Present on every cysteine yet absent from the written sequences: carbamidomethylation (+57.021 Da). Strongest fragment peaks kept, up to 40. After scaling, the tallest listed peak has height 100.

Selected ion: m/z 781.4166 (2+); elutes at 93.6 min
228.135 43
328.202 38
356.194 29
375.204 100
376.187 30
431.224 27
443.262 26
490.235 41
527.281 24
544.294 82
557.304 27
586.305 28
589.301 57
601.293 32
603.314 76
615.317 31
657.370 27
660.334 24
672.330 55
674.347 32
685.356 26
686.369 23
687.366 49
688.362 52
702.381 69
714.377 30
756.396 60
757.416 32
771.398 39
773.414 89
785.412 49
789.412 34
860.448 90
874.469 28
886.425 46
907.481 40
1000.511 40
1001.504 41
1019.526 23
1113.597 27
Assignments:
228.135	b2
356.194	y4-H2O
375.204	b3
376.187	int FID
431.224	y5
527.281	y6-NH3
603.314	b5
685.356	b6-NH3
688.362	y8
702.381	b6
756.396	b7-NH3
771.398	y9-H2O
773.414	b7
789.412	y9
860.448	y10
874.469	b8
1000.511	b10-H2O
1001.504	b10-NH3
1113.597	b11-H2O
ID: LNFIDVATGSLGQGIG
Match probability: 45%
Competing matches: LNFIDVATGSLGQGLG (prob. 45%)
These differ only by I and L, which have the same mass.

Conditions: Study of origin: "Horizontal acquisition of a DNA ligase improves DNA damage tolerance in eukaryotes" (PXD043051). The sample was prepared from Adineta vaga. Sample conditions: material: whole animal soluble protein extract. The sample was digested using trypsin. The spectra were recorded on timsTOF Pro.